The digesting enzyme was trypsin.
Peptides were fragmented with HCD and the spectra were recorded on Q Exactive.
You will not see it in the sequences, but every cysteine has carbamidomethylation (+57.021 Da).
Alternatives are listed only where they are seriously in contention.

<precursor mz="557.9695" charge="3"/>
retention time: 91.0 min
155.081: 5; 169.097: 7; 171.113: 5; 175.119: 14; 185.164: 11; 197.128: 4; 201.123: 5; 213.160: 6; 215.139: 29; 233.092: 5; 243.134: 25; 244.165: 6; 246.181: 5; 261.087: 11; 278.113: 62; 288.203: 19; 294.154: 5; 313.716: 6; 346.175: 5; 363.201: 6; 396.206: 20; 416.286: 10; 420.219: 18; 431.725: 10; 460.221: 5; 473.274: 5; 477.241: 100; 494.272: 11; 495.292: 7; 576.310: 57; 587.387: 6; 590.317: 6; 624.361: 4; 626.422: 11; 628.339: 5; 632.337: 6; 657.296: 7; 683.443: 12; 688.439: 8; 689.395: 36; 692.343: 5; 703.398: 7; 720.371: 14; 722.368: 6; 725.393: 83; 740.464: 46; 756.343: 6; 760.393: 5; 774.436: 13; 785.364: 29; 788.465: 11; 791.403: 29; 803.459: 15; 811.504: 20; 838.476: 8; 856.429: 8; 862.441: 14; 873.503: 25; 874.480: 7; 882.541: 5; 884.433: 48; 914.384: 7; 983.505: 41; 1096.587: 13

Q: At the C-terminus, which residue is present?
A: Arginine (R).

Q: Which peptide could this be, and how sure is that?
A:
#1 KPSDIDEVVLVGGSTR (almost certain)

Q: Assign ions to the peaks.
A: y1 = 175.12, y3-NH3 = 346.18, y3 = 363.20, y4 = 420.22, y5 = 477.24, y6 = 576.31, y7 = 689.40, b7 = 785.36, y8 = 788.47, b8 = 884.43, b9 = 983.51, b10 = 1096.59

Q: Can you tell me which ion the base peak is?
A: The ion observed at m/z 477.241 is y5. It represents the last 5 residues (GGSTR), charge 1+.

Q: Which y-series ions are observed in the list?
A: y1, y3, y4, y5, y6, y7 and y8.

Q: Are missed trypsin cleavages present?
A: None were missed.